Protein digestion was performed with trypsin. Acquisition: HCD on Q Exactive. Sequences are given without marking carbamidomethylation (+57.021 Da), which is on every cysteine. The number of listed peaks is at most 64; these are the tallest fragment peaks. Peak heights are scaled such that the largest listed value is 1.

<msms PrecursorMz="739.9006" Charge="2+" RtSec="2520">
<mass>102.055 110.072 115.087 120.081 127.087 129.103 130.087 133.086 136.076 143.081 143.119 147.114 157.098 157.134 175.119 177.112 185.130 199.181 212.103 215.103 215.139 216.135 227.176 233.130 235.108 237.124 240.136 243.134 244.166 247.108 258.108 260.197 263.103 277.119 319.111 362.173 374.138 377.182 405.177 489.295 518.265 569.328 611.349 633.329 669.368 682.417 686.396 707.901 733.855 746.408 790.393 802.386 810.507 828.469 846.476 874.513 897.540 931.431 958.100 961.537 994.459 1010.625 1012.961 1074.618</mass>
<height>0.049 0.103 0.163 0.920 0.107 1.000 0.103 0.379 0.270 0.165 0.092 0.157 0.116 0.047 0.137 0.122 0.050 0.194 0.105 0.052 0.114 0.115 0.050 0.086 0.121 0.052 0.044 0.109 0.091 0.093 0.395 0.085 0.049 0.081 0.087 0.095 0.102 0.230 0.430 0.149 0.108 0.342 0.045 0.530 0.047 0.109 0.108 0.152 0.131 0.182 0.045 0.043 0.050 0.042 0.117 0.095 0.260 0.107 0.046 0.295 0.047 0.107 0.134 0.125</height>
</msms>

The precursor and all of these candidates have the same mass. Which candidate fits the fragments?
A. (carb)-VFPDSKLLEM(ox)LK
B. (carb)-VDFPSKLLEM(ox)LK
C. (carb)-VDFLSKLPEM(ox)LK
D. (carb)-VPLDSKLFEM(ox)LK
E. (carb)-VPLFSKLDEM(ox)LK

The answer is C, (carb)-VDFLSKLPEM(ox)LK.

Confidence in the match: 85%
Interpreted peaks:
147.114 → y(1)
260.197 → y(2)
633.329 → y(5)
746.408 → y(6)
874.513 → y(7)
961.537 → y(8)
1074.618 → y(9)
611.349 → y(10)^2
143.081 → b(1)
258.108 → b(2)
405.177 → b(3)
518.265 → b(4)
846.476 → b(7)
129.103 → y(1)-18
130.087 → y(1)-17
569.328 → y(5)-64
682.417 → y(6)-64
810.507 → y(7)-64
897.540 → y(8)-64
1010.625 → y(9)-64
828.469 → b(7)-18
115.087 → a(1)
377.182 → a(3)
707.901 → precursor-64^2
216.135 → int SK
235.108 → int DF-28
263.103 → int DF
374.138 → int PEM(ox)
102.055 → imm. E
120.081 → imm. F